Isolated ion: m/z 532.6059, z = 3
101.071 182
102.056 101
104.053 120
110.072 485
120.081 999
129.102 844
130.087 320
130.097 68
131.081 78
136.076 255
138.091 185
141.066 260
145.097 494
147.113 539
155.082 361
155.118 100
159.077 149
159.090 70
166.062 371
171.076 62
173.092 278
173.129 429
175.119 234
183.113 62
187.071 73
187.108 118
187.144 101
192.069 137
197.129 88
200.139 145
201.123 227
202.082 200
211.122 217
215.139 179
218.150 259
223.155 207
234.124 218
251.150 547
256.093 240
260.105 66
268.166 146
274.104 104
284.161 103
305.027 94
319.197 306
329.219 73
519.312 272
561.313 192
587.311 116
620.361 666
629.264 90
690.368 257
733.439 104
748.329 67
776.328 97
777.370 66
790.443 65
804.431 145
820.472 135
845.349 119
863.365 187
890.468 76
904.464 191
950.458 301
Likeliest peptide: ADDRNGFSITSLTAK
Match confidence: 0.99
Could also be: -
PTMs: none; Mass error: +0.5 ppm; Matched intensity: 40%; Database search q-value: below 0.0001; Species: Bacillus subtilis; Stretches of unproven order: A1-D2, D3-G6, S11-L12
Peak identities:
101.071 182 ?
102.056 101 ?
104.053 120 ?
110.072 485 ?
120.081 999 F immonium
129.102 844 y1-H2O
130.087 320 y1-NH3
130.097 68 ?
131.081 78 ?
136.076 255 ?
138.091 185 ?
141.066 260 ?
145.097 494 ?
147.113 539 y1
155.082 361 ?
155.118 100 ?
159.077 149 a2
159.090 70 ?
166.062 371 ?
171.076 62 ?
173.092 278 ?
173.129 429 ?
175.119 234 ?
183.113 62 ?
187.071 73 b2
187.108 118 ?
187.144 101 ?
192.069 137 ?
197.129 88 ?
200.139 145 y2-H2O
201.123 227 y2-NH3
202.082 200 ?
211.122 217 ?
215.139 179 ?
218.150 259 y2
223.155 207 ?
234.124 218 ?
251.150 547 ?
256.093 240 ?
260.105 66 ?
268.166 146 ?
274.104 104 a3
284.161 103 ?
305.027 94 ?
319.197 306 y3
329.219 73 ?
519.312 272 y5
561.313 192 ?
587.311 116 ?
620.361 666 y6
629.264 90 b6
690.368 257 ?
733.439 104 y7
748.329 67 ?
776.328 97 b7
777.370 66 ?
790.443 65 ?
804.431 145 ?
820.472 135 y8
845.349 119 b8-H2O
863.365 187 b8
890.468 76 ?
904.464 191 ?
950.458 301 ?

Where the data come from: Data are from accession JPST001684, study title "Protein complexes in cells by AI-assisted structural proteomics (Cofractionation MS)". The biological source of the sample is Bacillus subtilis subsp. subtilis str. 168. The sample: strain: 168. The digesting enzyme was trypsin. Mass spectrometer used: Q Exactive.